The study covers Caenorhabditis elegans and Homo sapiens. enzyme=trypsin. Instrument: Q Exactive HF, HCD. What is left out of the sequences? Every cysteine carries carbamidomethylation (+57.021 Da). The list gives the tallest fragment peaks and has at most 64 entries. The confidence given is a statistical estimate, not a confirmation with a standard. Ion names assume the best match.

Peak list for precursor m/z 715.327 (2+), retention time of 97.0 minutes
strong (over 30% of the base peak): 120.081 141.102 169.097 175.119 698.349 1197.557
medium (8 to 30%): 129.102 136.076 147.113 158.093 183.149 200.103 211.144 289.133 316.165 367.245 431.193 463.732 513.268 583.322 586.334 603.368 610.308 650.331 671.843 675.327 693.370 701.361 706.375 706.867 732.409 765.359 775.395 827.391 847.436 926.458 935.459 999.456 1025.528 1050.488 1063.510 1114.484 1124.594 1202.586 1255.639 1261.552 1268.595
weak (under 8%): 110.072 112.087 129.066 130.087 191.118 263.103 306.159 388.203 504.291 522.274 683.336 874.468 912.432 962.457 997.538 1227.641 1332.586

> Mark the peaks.
175.119 y1 +R, 522.274 y4 +SIM(+15.99), 650.331 y5 +Q, 765.359 y6 +D, 912.432 y7 +F, 999.456 y8 +S, 1114.484 y9 +D, 1261.552 y10 +F, 1332.586 y11 +A, 169.097 b2 +PA, 316.165 b3 +F, 431.193 b4 +D, 158.093 y1-NH3, 586.334 y5-CH4SO, 701.361 y6-CH4SO, 935.459 y8-CH4SO, 1050.488 y9-CH4SO, 1197.557 y10-CH4SO, 1268.595 y11-CH4SO, 141.102 a2, 112.087 Imm-R-NH3, 120.081 Imm-F

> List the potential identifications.
PAFDSFDQSIM(+15.99)R 99%

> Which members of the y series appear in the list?
y1, y4, y5, y6, y7, y8, y9, y10 and y11.

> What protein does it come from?
Heat shock protein 110 (hsp-110, Q05036, Caenorhabditis elegans), residues 656 to 667.